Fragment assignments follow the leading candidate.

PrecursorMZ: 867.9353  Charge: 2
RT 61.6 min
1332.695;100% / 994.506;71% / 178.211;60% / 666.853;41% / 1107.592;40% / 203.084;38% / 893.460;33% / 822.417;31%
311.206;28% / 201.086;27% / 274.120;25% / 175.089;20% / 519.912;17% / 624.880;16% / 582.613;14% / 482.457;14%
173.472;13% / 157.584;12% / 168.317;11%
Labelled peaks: 1332.695 y12; 994.506 y8; 666.853 y12^2+; 1107.592 y9; 203.084 b2; 893.460 y7; 822.417 y6; 201.086 internal-AE; 274.120 b3; 175.089 a2
Peptide matches:
1) AMAEPGALTAALNWYR (probable, 90%)
PTMs: none
Elemental formula: C78H119N21O22S
Error: +0.1 ppm
Intensity explained: 70%
Backbone bonds with an ion: 7 of 15
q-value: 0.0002
Protein: Hydrolase, alpha/beta fold family protein (MSMEG_3287, A0QXG0)
Protein positions: 188-203
Residues whose order the peaks leave open: A1-M2, P5-A7, A11-R16

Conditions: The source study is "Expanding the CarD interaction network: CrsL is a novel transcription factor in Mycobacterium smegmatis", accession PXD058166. Sample: Mycolicibacterium smegmatis. Sample details: material: cells; genotype: wild type (untagged); time: stationary phase (24 h); medium: Middlebrook 7H9 with 0.2% glycerol and 0.05% Tween 80; extract: anti-FLAG immunoprecipitation eluate. The digest was prepared with trypsin. Setup: Orbitrap Fusion Lumos, HCD.